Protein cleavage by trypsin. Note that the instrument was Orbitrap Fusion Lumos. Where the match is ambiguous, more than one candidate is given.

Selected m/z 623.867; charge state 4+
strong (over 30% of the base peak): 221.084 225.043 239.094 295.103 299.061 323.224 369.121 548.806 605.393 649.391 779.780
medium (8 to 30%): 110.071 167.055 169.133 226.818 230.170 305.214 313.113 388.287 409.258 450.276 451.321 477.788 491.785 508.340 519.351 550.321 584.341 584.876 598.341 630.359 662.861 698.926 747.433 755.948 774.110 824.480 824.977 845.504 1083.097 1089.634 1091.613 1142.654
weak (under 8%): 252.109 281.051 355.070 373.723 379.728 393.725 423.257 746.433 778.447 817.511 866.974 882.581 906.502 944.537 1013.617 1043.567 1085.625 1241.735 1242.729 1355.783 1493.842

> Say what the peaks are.
451.321 -> y(1) +K(+304.21), 508.340 -> y(2) +G, 605.393 -> y(3) +P, 519.351 -> y(4)²⁺ +K(+304.21), 584.876 -> y(5)²⁺ +M, 649.391 -> y(6)²⁺ +E, 698.926 -> y(7)²⁺ +V, 755.948 -> y(8)²⁺ +N, 824.480 -> y(9)²⁺ +H, 746.433 -> b(5), 845.504 -> b(6) +V, 491.785 -> b(7)²⁺ +H, 548.806 -> b(8)²⁺ +N, 598.341 -> b(9)²⁺ +V, 662.861 -> b(10)²⁺ +E, 944.537 -> b(12)²⁺ +MK(+304.21), 747.433 -> y(8)-NH3²⁺, 817.511 -> a(6), 110.071 -> immonium H, 305.214 -> cleaved tag, 824.977 -> y(9)²⁺ M+1

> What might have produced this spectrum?
(+304.21)-PVGSTVHNVEMK(+304.21)PGK(+304.21)
ID confidence: very high, 99%

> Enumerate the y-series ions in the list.
y1, y2, y3, y4, y5, y6, y7, y8 and y9.

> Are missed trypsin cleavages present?
Missed cleavages: none.

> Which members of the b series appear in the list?
b5, b6, b7, b8, b9, b10 and b12.